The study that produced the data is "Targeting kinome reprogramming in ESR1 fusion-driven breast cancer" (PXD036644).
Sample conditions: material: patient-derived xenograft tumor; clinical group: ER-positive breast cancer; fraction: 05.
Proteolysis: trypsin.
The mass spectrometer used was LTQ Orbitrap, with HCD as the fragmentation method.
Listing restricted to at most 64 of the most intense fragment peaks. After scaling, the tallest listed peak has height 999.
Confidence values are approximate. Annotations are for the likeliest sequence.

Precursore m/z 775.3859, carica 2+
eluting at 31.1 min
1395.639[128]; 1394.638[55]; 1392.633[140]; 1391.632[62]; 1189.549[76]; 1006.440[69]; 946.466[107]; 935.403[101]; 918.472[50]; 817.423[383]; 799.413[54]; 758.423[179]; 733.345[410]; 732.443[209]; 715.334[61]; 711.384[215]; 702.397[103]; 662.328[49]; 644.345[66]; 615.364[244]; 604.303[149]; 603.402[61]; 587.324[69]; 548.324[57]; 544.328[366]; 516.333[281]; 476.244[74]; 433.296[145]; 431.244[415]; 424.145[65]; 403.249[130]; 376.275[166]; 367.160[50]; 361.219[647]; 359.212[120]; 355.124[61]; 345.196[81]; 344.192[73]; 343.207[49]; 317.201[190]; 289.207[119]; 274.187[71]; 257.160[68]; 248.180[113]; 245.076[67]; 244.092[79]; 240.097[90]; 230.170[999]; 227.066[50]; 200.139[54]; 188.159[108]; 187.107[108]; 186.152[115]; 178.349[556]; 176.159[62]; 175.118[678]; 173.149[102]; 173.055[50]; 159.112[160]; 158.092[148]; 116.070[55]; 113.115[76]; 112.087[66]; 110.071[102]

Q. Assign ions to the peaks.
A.
y1 175.12
y2 274.19
y3 361.22
y4 476.24
y5 604.30
y6 733.35
y8 935.40
y9 1006.44
b1 317.20
b2 431.24
b3 544.33
b4 615.36
b5 702.40
b6 817.42
b7 946.47
b9 1189.55
y1-NH3 158.09
y2-NH3 257.16
y3-H2O 343.21
y3-NH3 344.19
y6-H2O 715.33
b6-H2O 799.41
a1 289.21
a2 403.25
a3 516.33
a7 918.47
int SV-CO 159.11
int SV 187.11
int DE-H2O 227.07
int QD 244.09
int DE 245.08
R-NH3 immonium 112.09
intact tag 230.17

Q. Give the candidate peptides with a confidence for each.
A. [+229.1629]-SNLASDEQDSVR
Confidence: 0.99

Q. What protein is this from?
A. Serine/threonine-protein phosphatase 2A 65 kDa regulatory subunit A alpha isoform (PPP2R1A, P30153, Homo sapiens), residues 210 to 221 (other genes whose proteins hold it: 1).